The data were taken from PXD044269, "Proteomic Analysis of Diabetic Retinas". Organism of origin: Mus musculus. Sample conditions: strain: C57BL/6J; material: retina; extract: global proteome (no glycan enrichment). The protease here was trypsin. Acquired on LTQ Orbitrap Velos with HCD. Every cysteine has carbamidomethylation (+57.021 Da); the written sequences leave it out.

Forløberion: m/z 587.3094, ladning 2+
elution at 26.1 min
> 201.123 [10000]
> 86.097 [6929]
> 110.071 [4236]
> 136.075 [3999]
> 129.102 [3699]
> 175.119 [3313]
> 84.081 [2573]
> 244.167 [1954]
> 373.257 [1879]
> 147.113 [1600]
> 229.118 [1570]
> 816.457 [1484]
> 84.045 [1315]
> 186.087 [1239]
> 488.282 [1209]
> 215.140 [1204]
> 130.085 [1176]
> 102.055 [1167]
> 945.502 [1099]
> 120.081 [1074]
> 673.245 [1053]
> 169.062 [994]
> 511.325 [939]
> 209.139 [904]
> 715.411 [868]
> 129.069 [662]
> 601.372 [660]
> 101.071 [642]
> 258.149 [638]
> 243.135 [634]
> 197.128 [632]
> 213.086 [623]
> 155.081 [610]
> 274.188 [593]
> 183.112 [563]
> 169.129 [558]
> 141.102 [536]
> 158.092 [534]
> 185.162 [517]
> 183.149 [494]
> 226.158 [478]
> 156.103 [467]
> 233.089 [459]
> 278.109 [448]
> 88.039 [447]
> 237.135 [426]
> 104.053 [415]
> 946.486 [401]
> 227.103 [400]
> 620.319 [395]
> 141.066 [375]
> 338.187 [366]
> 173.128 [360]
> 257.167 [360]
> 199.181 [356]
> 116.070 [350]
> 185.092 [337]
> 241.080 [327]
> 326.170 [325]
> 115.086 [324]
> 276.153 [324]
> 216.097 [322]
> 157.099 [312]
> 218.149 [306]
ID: DIETNLDVVR [almost certain, 99%]
Molecular formula: C49H84N14O19
Calculated monoisotopic mass: 1172.6037 Da
Precursor mass error: +0.5 ppm
Share of listed intensity explained: 47%
Bonds covered: 8 of 9
Residues whose order the peaks leave open: D1-I2
Annotation:
E-H2O immonium	84.045
L/I immonium	86.097
a1	88.039
E immonium	102.055
y1-NH3	158.092
y1	175.119
a2	201.123
internal IE-CO	215.140
internal TN	216.097
b2	229.118
internal IE	243.135
y2	274.188
y3	373.257
y4	488.282
y5	601.372
y6	715.411
y7	816.457
y8	945.502